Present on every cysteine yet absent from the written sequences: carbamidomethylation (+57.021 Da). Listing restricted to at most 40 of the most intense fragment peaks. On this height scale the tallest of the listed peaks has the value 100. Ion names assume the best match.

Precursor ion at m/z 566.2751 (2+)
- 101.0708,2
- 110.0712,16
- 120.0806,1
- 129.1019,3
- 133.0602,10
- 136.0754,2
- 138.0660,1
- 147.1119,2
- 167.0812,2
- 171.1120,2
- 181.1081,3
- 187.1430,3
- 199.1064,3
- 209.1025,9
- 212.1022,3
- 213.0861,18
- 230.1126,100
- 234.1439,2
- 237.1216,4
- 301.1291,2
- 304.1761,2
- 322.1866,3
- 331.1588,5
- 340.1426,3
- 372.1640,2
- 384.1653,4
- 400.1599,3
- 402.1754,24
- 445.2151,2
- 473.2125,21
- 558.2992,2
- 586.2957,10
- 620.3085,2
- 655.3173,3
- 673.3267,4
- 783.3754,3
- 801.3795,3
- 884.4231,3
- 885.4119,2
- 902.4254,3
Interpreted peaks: 133.0602 is y1+, 230.1126 is y2+, 331.1588 is y3+, 402.1754 is b3+, 473.2125 is b4+, 586.2957 is b5+, 673.3267 is b6+, 801.3795 is b7+, 902.4254 is b8+, 212.1022 is y2-H2O+, 213.0861 is y2-NH3+, 384.1653 is b3-H2O+, 655.3173 is b6-H2O+, 783.3754 is b7-H2O+, 884.4231 is b8-H2O+, 885.4119 is b8-NH3+, 237.1216 is a2+, 445.2151 is a4+, 558.2992 is a5+, 171.1120 is int. TP-CO, 181.1081 is int. HA-CO, 199.1064 is int. TP, 209.1025 is int. HA, 301.1291 is int. YH, 322.1866 is int. HAL, 372.1640 is int. YHA, 101.0708 is imm Q, 110.0712 is imm H, 136.0754 is imm Y
Top hit: TYHALSQTPN (confidence 99%)
PTMs: none | Chemical formula: C49H74N14O17 | Share of listed intensity explained: 92% | Bonds covered: 7 of 9 | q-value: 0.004 | Order not shown by the fragments: T1-H3

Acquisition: Peptides were generated by digestion with trypsin. MS instrument: Q Exactive. Fragment m/z values are singly charged equivalents where a charge could be assigned, and as recorded otherwise.